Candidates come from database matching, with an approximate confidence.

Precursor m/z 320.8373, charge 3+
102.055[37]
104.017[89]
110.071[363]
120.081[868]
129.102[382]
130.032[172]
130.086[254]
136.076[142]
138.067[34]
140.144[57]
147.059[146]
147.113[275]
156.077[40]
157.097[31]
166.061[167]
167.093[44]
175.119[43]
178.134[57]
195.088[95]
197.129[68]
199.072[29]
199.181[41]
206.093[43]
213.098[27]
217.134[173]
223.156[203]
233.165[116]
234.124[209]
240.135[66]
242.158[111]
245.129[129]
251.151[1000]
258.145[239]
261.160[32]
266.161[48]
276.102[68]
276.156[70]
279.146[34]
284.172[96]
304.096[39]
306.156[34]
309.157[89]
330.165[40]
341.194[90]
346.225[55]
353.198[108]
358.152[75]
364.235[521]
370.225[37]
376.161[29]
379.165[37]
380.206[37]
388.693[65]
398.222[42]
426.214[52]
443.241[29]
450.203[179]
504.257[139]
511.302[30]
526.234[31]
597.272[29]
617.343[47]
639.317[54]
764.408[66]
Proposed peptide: LHLFC[+71.0371]EK
How sure: 90%
Modifications: propionamide on C5; Molecular formula: C44H69N11O11S; Monoisotopic mass: 959.4899 Da; Explained intensity: 60%; Order not fixed by the main ion series: L1-H2
Interpreted peaks: {"imm. E": 102.055, "imm. H": 110.071, "imm. F": 120.081, "y1-H2O": 129.102, "y1-NH3": 130.086, "y1": 147.113, "a2": 223.156, "LF-CO internal": 233.165, "b2": 251.151, "y2-H2O": 258.145, "LF internal": 261.160, "C[+71.0371]E-CO internal": 276.102, "y2": 276.156, "C[+71.0371]E internal": 304.096, "b3-H2O": 346.225, "b3": 364.235, "HLF internal": 398.222, "y3": 450.203, "b4": 511.302, "y4": 597.272}

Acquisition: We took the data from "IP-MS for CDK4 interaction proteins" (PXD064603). organism=Homo sapiens. Recorded for this sample: strain: HEK-293T; material: cells; genotype: Flag-CDK4 overexpression; treatment: anti-Flag immunoprecipitation; time: 48 h after transfection; extract: Flag M2-agarose pull-down, SDS-PAGE. Proteins were proteolysed with trypsin. Spectra from Orbitrap Fusion Lumos, fragmentation method HCD.